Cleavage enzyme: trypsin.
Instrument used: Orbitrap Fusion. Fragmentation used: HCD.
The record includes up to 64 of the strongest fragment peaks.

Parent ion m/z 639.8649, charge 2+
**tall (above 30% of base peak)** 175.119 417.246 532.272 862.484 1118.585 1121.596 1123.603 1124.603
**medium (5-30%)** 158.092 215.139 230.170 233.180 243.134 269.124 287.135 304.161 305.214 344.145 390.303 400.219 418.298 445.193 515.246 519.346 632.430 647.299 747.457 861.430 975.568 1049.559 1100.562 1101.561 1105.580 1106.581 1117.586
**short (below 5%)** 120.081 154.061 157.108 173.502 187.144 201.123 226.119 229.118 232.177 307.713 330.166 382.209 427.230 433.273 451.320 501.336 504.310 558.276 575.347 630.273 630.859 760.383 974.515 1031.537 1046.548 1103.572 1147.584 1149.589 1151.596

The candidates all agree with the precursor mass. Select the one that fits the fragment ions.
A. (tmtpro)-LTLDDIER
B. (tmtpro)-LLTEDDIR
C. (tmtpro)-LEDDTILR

Best fit: A
The b and y ions that match come to 13 for A, 5 for B and 3 for C.

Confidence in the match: 0.99
Peak assignments: 157.108 y1-H2O, 158.092 y1-NH3, 175.119 y1, 187.144 internal TL-CO, 201.123 internal LD-CO, 215.139 internal TL, 229.118 internal LD, 243.134 internal IE, 287.135 y2-NH3, 304.161 y2, 305.214 tag ion, 330.166 internal TLD, 344.145 internal LDD, 390.303 a1, 400.219 y3-NH3, 417.246 y3, 418.298 b1, 445.193 internal TLDD, 501.336 b2-H2O, 515.246 y4-NH3, 519.346 b2, 532.272 y4, 630.273 y5-NH3, 630.859 precursor-H2O(2+), 632.430 b3, 647.299 y5, 747.457 b4, 760.383 y6, 861.430 y7, 862.484 b5, 975.568 b6